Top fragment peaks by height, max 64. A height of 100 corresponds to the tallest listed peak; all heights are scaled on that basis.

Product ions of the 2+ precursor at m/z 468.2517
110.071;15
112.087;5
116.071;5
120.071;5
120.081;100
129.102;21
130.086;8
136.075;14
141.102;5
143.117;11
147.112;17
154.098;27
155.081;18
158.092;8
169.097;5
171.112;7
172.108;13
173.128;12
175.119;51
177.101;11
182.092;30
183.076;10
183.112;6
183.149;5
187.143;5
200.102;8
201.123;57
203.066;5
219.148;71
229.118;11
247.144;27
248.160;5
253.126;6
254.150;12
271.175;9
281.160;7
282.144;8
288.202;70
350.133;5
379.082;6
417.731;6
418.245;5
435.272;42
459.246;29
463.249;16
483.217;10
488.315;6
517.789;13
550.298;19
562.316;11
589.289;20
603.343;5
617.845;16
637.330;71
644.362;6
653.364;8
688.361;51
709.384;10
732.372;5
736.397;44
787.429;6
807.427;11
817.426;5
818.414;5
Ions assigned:
mz,ion
112.087,Imm-R-NH3
120.081,Imm-F
143.117,AV-CO internal
158.092,y1-NH3
171.112,AV internal
172.108,a2
175.119,y1
182.092,b2-H2O
183.076,b2-NH3
200.102,b2
203.066,SD internal
271.175,a3
281.160,b3-H2O
282.144,b3-NH3
288.202,y2
350.133,SDF internal
418.245,y3-NH3
435.272,y3
459.246,prec-H2O^2
483.217,b5-H2O
550.298,y4
637.330,y5
736.397,y6
807.427,y7
Best hit: QAVSDFIR
Confidence in the match: 99%
Close rivals: -
Molecular formula: C41H66N12O13
Calculated monoisotopic mass: 934.4872 Da
Share of listed intensity explained: 51%
Backbone bonds with an ion: 7 of 7
Neutral mass: 934.489 Da
Stretches of unproven order: none

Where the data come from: Digestion enzyme: trypsin. Mass spectrometer: Q Exactive. Fragmentation method: HCD.